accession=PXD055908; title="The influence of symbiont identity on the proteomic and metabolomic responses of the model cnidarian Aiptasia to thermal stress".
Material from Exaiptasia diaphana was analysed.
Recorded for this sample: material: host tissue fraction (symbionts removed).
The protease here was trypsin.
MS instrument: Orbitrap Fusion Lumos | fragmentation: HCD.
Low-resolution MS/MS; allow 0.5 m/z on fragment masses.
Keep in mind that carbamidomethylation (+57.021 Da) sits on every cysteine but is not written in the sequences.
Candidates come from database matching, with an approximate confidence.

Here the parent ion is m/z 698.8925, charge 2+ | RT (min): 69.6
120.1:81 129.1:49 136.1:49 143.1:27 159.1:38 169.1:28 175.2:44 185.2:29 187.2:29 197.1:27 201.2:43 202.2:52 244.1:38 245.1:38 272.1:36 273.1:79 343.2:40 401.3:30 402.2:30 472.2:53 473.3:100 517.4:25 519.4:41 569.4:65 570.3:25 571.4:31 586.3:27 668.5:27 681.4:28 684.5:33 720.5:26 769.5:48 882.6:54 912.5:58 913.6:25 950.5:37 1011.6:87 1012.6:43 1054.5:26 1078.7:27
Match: SNAIVDLILDAPR - 99%
Mods: none | Elemental formula: C61H105N17O20 | Calculated monoisotopic mass: 1395.7722 Da | Mass error: -1.2 ppm | Explained intensity: 35% | Backbone bonds with an ion: 9 of 12 | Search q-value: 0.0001 | Order not fixed by the main ion series: S1-N2, D6-L7, L9-D10
Annotated peaks: 1011.6 (y9) | 273.1 (b3) | 912.5 (y8) | 202.2 (b2) | 175.2 (y1) | 1012.6 (y9 isotope) | 343.2 (y3) | 272.1 (y2) | 684.5 (y6) | 571.4 (y5) | 185.2 (b2-NH3) | 1054.5 (b10) | 913.6 (y8 isotope)